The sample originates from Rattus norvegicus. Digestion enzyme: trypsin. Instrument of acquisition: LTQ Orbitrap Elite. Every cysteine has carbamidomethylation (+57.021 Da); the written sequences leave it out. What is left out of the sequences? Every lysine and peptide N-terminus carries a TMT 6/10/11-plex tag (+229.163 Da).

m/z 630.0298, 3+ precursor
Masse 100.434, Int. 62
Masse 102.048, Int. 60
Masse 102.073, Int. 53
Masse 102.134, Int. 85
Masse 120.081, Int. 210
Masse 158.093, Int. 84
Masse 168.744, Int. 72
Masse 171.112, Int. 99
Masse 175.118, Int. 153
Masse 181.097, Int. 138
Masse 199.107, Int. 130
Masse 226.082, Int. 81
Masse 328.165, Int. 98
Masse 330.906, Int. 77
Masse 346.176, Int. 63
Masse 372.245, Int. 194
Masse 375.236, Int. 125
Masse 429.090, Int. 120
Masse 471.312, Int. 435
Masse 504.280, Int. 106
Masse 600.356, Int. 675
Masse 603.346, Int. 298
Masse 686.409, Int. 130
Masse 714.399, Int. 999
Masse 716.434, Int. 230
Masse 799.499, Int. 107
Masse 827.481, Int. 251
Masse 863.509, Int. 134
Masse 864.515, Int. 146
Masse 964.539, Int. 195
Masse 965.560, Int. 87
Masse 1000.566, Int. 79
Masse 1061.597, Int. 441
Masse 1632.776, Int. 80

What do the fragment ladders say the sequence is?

Neutral mass 1887.068 Da (precursor m/z 630.0298, 3+).

From the C-terminus, the y series, with water plus one proton (19.018) as its origin:
y1 175.118: +156.100 = R
y3 375.236: +200.118 = a gap (could be L/I + S, or T + V, in either order)
y4 504.280: +129.044 = E
y5 603.346: +99.066 = V
y6 716.434: +113.088 = L/I
y7 863.509: +147.075 = F
y8 964.539: +101.030 = T
y9 1061.597: +97.058 = P
Interval from the last y ion to the full peptide (MH+): 826.48 = an unread stretch

b ions in order from the N-terminus, measured from a proton (1.007):
b2 372.245: +371.238 = tentatively A + A, after taking off the terminal +229.16
b3 471.312: +99.067 = V
b4 600.356: +129.044 = E
b5 714.399: +114.043 = N
b6 827.481: +113.082 = L/I

Together the steps give (371.238 Da)VENLPTFLVE(200.118 Da)R, with each open stretch written as its mass. Mass does not tell L from I, so L stands for either.

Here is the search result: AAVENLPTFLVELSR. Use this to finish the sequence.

371.238: (+229.16)-AA, 371.237 by calculation
200.118: LS, 200.116 by calculation
Peptide mass: 1887.067 Da (calculated).

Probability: 99%
Interpreted peaks: 120.081 imm F, 158.093 y1-NH3, 171.112 AV internal, 175.118 y1, 181.097 PT-H2O internal, 199.107 PT internal, 328.165 PTF-H2O internal, 346.176 PTF internal, 372.245 b2, 375.236 y3, 471.312 b3, 504.280 y4, 600.356 b4, 603.346 y5, 714.399 b5, 716.434 y6, 827.481 b6, 863.509 y7, 864.515 y7 isotope, 964.539 y8, 1061.597 y9